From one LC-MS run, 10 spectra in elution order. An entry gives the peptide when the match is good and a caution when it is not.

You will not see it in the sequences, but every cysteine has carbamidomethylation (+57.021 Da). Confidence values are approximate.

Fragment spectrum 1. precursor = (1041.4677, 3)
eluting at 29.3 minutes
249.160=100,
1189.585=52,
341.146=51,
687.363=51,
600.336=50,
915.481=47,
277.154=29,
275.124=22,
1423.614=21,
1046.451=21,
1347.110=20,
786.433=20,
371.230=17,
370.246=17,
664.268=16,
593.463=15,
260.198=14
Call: YLTEDASEHSHHHHHDHHEVSPDQIK
Match confidence: good
Runners-up: none close
Peak annotations:
  249.160 a2
  260.198 y2
  275.124 int(HH)
  277.154 b2
  341.146 int(PDQ)
  370.246 y3-H2O
  371.230 y3-NH3
  600.336 y5
  687.363 y6
  786.433 y7
  915.481 y8
  1046.451 b9
  1189.585 y10
  1423.614 y24²⁺

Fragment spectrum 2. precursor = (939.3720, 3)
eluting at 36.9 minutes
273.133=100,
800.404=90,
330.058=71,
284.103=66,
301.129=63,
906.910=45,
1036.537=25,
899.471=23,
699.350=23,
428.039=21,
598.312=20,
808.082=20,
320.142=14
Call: NWSETSDS(ph)PEDSSDYHVTTSQHAR
Match confidence: speculative
Runners-up: NWS(ph)ETSDSPEDSSDYHVTTSQHAR [speculative]; NWSETS(ph)DSPEDSSDYHVTTSQHAR [speculative]; NWSETSDSPEDSS(ph)DYHVTTSQHAR [speculative]
Peak annotations under the best match:
  273.133 a2
  284.103 b2-NH3
  301.129 b2
  598.312 y5
  699.350 y6
  800.404 y7
  899.471 y8
  906.910 y16-NH3²⁺
  1036.537 y9

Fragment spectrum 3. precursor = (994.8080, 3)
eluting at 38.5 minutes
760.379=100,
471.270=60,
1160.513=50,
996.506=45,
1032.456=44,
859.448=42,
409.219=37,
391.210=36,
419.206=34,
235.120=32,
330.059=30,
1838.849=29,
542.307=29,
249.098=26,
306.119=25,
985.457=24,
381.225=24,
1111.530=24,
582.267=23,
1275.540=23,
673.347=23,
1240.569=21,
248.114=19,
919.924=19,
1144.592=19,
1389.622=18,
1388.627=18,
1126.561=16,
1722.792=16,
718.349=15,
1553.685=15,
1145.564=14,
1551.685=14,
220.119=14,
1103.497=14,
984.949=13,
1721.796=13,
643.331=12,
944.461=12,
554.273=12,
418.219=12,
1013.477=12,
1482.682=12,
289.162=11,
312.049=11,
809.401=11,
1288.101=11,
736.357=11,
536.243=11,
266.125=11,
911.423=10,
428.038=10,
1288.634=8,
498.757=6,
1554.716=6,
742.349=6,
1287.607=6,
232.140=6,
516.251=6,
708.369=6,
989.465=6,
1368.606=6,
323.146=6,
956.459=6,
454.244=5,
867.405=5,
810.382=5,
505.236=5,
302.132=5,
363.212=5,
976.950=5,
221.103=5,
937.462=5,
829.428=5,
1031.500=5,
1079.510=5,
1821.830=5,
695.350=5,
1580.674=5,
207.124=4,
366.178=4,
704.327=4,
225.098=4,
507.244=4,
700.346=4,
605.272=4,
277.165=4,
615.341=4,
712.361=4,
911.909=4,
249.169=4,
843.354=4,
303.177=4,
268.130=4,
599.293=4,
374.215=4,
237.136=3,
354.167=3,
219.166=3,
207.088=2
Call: ALSHPHSVDSLPTSANQEDHVSMAPAAGR
Match confidence: firm
Runners-up: none close
Peak annotations:
  207.088 int(SH-H2O)
  207.124 int(HP-CO)
  225.098 int(SH)
  232.140 y2
  235.120 int(HP)
  237.136 int(HV)
  303.177 y3
  374.215 y4
  381.225 a4
  391.210 b4-H2O
  409.219 b4
  454.244 y5-NH3
  471.270 y5
  498.757 y10²⁺
  507.244 b10-H2O²⁺
  516.251 b10²⁺
  542.307 y6
  615.341 a6
  643.331 b6
  673.347 y7
  712.361 b7-H2O
  760.379 y8
  829.428 b8
  859.448 y9
  911.423 y18-NH3²⁺
  919.924 y18²⁺
  944.461 b9
  984.949 b19-H2O²⁺
  985.457 b19-NH3²⁺
  996.506 y10
  1013.477 b10-H2O
  1031.500 b10
  1111.530 y11
  1126.561 b11-H2O
  1144.592 b11
  1240.569 y12
  1287.607 y25²⁺
  1288.101 y25²⁺ 13C
  1482.682 y14
  1821.830 y18-NH3
  1838.849 y18
Likely interfering peptide: QHGLYIDGAPCAAQSENR [z=2] - b2 266.125, y2 289.162, b3 323.146, y4 505.236, b5 599.293, y9 1032.456, y10 1103.497, y11 1160.513, y12 1275.540, y13 1388.627, y14 1551.685, y16 1721.796

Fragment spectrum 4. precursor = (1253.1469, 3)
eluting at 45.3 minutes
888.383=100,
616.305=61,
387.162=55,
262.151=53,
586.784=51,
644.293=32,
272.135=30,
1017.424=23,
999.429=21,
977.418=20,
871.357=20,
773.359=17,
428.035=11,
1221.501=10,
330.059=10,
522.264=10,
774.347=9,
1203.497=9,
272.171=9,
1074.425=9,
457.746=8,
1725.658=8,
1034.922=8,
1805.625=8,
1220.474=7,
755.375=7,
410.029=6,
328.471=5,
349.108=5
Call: RDDTWVDEGEY(ph)EDDEEEYDDEEAARPQESR
Match confidence: tentative
Runners-up: RDDTWVDEGEYEDDEEEY(ph)DDEEAARPQESR [tentative]
Peak annotations under the best match:
  262.151 y2
  272.135 b2
  387.162 b3
  457.746 y8²⁺
  522.264 y9²⁺
  586.784 y10²⁺
  616.305 y5
  644.293 y11²⁺
  755.375 y6-NH3
  773.359 b6
  774.347 y13-H2O²⁺
  871.357 b7-NH3
  888.383 b7
  999.429 b8-H2O
  1017.424 b8
  1203.497 b10
  1220.474 prec-H3PO4³⁺
  1805.625 b14

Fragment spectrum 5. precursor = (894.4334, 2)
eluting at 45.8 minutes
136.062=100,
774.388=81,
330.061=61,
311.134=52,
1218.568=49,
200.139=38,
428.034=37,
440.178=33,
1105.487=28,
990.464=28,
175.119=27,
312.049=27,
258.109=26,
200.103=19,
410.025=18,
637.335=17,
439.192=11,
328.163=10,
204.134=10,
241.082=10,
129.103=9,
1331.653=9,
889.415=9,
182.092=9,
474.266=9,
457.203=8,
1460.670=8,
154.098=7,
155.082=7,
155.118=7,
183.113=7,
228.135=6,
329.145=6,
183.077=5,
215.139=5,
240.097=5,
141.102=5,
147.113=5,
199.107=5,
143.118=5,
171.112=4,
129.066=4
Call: QAQEILDTDHYGLER
Match confidence: firm
Runners-up: none close
Peak annotations:
  143.118 int(GL-CO)
  171.112 int(GL)
  175.119 y1
  182.092 b2-H2O
  183.077 b2-NH3
  200.103 b2
  240.097 int(QE-H2O)
  258.109 int(QE)
  311.134 b3-NH3
  328.163 b3
  329.145 int(AQE)
  439.192 b4-H2O
  440.178 b4-NH3
  457.203 b4
  474.266 y4
  637.335 y5
  774.388 y6
  889.415 y7
  990.464 y8
  1105.487 y9
  1218.568 y10
  1331.653 y11

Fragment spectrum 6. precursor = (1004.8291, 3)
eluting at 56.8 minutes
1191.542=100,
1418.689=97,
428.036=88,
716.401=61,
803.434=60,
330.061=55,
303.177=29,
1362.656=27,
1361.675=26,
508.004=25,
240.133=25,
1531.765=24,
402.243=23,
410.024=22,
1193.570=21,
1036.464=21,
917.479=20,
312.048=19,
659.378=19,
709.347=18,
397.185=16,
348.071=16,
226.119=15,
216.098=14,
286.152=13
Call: EPHSVIGSSCIGASVIGGICNNSGGSLVQR
Match confidence: good
Runners-up: none close
Peak annotations:
  216.098 int(GAS)
  286.152 y2-NH3
  303.177 y2
  402.243 y3
  659.378 y6
  716.401 y7
  803.434 y8
  917.479 y9
  1036.464 b10-H2O
  1191.542 y11
  1361.675 y13
  1418.689 y14
  1531.765 y15

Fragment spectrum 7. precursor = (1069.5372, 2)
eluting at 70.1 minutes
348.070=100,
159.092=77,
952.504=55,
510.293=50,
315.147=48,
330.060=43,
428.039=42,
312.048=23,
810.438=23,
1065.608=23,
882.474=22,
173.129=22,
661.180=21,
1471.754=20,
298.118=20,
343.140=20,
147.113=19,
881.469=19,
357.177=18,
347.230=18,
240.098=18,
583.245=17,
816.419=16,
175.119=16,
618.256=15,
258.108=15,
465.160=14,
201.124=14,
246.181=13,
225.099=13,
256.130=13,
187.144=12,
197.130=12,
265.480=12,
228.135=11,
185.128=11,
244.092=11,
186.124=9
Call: SSWQEVNELIAASNVYTVK
Match confidence: good
Runners-up: none close
Peak annotations:
  147.113 y1
  159.092 imm(W)
  246.181 y2
  343.140 b3-H2O
  347.230 y3
  357.177 int(QEV)
  510.293 y4
  618.256 b5
  810.438 y7
  881.469 y8
  952.504 y9
  1065.608 y10

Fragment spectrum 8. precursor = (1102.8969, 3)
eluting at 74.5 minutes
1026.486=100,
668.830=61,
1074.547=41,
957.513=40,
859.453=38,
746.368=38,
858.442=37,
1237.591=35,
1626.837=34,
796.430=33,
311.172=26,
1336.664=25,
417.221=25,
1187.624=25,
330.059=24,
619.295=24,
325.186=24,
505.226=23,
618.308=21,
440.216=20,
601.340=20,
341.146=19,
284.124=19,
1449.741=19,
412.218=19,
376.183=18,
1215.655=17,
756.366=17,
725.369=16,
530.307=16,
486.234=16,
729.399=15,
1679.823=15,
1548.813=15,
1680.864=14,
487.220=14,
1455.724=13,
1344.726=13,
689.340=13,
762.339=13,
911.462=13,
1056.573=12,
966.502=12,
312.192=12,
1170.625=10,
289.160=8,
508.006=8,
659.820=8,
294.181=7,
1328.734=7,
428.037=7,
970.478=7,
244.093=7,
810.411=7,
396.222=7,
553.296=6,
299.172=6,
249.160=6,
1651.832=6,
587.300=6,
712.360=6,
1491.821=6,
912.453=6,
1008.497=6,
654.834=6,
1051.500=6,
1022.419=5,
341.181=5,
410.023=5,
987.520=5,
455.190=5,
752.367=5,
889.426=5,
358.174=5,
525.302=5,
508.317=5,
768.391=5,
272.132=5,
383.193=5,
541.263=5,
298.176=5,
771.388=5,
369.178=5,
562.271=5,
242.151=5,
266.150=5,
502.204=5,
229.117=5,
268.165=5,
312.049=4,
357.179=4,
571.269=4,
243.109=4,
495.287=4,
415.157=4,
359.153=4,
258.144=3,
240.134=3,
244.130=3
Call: DDVRPLNTDPNVLVMPADGVISQLGAIENDK isolated at M+1
Match confidence: good
Runners-up: none close
Peak annotations:
  242.151 int(QL)
  244.093 int(EN)
  244.130 y2-H2O
  284.124 int(PAD)
  299.172 int(QLG)
  311.172 int(PNV)
  325.186 int(PLN)
  341.146 int(PADG)
  357.179 int(IEN)
  358.174 y3-H2O
  359.153 y3-NH3
  376.183 y3
  440.216 int(PADGV)
  486.234 b4
  487.220 y4-H2O
  505.226 y4
  541.263 int(PLNTD)
  553.296 int(PADGVI)
  562.271 b10²⁺
  618.308 y5
  619.295 b11²⁺
  659.820 b12-H2O²⁺
  668.830 b12²⁺
  689.340 y6
  725.369 b13²⁺
  746.368 y7
  810.411 b7
  859.453 y8
  911.462 b8
  970.478 y9-NH3
  987.520 y9
  1026.486 b9
  1051.500 b20-NH3²⁺
  1074.547 y10
  1187.624 y11
  1237.591 b11
  1336.664 b12
  1449.741 b13
  1548.813 b14
  1626.837 y16
  1679.823 b15

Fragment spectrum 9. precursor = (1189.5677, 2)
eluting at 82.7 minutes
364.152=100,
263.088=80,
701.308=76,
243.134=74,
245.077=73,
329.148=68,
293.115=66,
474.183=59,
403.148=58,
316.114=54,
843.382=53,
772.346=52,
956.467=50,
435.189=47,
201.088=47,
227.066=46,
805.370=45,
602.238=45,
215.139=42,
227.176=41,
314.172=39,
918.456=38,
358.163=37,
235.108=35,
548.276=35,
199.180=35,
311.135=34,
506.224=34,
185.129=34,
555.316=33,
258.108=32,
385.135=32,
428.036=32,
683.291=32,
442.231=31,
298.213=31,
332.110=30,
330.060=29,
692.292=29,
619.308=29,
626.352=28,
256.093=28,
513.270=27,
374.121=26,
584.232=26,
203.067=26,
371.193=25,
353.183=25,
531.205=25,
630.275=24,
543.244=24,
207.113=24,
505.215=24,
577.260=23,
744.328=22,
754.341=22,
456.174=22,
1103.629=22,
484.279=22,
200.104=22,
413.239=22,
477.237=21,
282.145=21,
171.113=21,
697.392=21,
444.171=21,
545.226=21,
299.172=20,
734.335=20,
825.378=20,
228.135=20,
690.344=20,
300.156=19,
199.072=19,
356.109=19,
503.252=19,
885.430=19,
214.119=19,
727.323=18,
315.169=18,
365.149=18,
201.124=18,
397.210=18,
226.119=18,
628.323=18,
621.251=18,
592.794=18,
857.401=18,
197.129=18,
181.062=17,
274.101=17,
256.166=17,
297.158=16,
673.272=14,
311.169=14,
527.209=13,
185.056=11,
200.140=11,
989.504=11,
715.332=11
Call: ASDEAQVAALLDAAAYEALLEDE
Match confidence: good
Runners-up: none close
Peak annotations:
  214.119 int(AAA)
  245.077 y2-H2O
  256.093 b3-H2O
  256.166 int(AAL)
  258.108 int(DAA)
  263.088 y2
  274.101 b3
  298.213 int(ALL)
  299.172 int(AQV)
  300.156 int(LDA)
  311.135 int(EAQ-H2O)
  314.172 int(EAL)
  316.114 int(DEA)
  329.148 int(EAQ)
  332.110 int(SDE)
  358.163 int(LED)
  364.152 int(AYE)
  371.193 int(LDAA)
  374.121 y3-H2O
  385.135 b4-H2O
  403.148 b4
  413.239 int(ALLD)
  435.189 int(AAYE)
  444.171 int(DEAQ)
  456.174 b5-H2O
  474.183 b5
  477.237 int(YEAL)
  505.215 y4
  584.232 b6-H2O
  602.238 b6
  683.291 b7-H2O
  701.308 b7
  754.341 b8-H2O
  772.346 b8
  825.378 b9-H2O
  843.382 b9
  956.467 b10

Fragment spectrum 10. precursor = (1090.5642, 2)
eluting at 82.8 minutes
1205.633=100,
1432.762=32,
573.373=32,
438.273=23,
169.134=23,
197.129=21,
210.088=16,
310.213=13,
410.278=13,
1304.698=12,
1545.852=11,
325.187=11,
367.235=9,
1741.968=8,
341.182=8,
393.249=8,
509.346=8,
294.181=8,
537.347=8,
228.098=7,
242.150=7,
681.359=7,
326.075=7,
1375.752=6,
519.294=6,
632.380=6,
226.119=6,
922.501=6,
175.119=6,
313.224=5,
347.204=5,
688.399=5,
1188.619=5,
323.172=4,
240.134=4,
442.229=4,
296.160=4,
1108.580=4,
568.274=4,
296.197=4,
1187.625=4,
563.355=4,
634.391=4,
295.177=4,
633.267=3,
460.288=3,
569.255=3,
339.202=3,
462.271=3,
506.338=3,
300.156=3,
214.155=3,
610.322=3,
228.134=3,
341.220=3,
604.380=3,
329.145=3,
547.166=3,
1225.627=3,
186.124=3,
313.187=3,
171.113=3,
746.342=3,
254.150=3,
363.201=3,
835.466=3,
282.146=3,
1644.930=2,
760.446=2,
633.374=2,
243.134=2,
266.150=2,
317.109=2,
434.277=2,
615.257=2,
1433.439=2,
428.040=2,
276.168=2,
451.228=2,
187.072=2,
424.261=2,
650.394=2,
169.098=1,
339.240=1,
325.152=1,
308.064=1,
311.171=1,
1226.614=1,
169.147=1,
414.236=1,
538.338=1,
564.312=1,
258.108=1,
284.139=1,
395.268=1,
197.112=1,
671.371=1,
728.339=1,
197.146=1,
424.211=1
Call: GST(ph)LPVLGAVPWSFDLIATR
Match confidence: fair
Runners-up: GS(ph)TLPVLGAVPWSFDLIATR [speculative]
Peak annotations under the best match:
  169.134 int(PV-CO)
  171.113 int(LG)
  175.119 y1
  197.129 int(PV)
  228.098 b3-H3PO4
  228.134 int(GAV)
  242.150 int(LGA)
  276.168 y2
  284.139 int(PW)
  308.064 b3-H2O
  310.213 int(LPV)
  325.187 int(GAVP)
  326.075 b3
  341.182 b4-H3PO4
  341.220 int(VLGA)
  347.204 y3
  367.235 int(PVLG)
  438.273 int(PVLGA)
  460.288 y4
  573.373 y5
  633.267 int(PWSFD)
  650.394 b7-H3PO4
  671.371 y6-NH3
  688.399 y6
  835.466 y7
  922.501 y8
  1108.580 y9
  1187.625 y10-H2O
  1188.619 y10-NH3
  1205.633 y10
  1304.698 y11
  1375.752 y12
  1432.762 y13
  1545.852 y14
  1644.930 y15
  1741.968 y16

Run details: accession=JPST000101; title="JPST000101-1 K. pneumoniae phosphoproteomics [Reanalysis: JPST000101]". Sample from Klebsiella pneumoniae. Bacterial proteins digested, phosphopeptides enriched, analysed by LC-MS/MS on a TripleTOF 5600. The sample: extract: phosphopeptide enrichment. Proteins were subjected to digestion with trypsin. Analysis was carried out on TripleTOF 5600.